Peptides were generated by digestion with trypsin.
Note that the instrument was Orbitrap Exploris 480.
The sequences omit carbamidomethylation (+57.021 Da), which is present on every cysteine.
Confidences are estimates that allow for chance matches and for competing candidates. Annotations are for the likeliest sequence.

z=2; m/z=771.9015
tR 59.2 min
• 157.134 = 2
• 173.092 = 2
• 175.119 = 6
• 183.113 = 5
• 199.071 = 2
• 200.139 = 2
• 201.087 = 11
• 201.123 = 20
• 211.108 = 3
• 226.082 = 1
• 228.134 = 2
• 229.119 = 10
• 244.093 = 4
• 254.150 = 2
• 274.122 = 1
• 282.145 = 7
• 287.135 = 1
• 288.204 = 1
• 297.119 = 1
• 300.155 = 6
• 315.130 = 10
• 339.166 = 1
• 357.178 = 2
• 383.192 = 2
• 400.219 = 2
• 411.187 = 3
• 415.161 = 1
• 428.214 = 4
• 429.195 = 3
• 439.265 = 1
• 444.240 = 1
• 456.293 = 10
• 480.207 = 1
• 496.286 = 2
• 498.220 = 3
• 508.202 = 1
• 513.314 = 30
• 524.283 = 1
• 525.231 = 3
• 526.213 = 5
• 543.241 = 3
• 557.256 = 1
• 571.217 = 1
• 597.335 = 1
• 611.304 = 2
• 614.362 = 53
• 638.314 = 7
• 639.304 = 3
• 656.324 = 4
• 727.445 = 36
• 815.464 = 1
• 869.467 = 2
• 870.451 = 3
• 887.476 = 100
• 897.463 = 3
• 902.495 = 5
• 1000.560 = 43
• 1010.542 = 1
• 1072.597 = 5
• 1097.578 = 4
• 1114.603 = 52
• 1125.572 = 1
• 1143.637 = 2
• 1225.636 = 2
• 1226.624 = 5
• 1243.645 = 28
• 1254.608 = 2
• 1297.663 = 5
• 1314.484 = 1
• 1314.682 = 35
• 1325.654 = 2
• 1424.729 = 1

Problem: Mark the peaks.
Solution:
y8	887.476
y6	614.362
y10	1114.603
y9	1000.560
y7	727.445
y12	1314.682
y5	513.314
y11	1243.645
a2	201.123
int. AE	201.087
b2	229.119
y4	456.293
int. AEN	315.130
b6-H2O	638.314
b3-H2O	282.145
y1	175.119
b3	300.155
y11-NH3	1226.624
b5-NH3	526.213
y12-NH3	1297.663
b6	656.324
y10-NH3	1097.578
int. AENL	428.214
int. EN	244.093
b6-NH3	639.304
b2-H2O	211.108
b4-H2O	411.187
b4	429.195
y8-NH3	870.451
b5-H2O	525.231
b5	543.241
int. ENL	357.178
int. NL	228.134
int. NL-CO	200.139
y8-H2O	869.467
y11-H2O	1225.636
y5-NH3	496.286
int. AE-CO	173.092
int. LC	274.122
int. EN-H2O	226.082
y2	288.204
y6-NH3	597.335
int. AEN-H2O	297.119
int. ENL-H2O	339.166
y4-NH3	439.265
y8²⁺	444.240

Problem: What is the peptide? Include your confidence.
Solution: {"EVAENLCITGPALR": 0.99}

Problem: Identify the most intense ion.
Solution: m/z 887.476, ion y8, the last 8 residues (CITGPALR), charge 1+.

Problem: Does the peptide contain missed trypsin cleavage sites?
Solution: Missed sites: 0.

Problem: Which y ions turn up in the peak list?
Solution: y1, y2, y4, y5, y6, y7, y8, y9, y10, y11 and y12.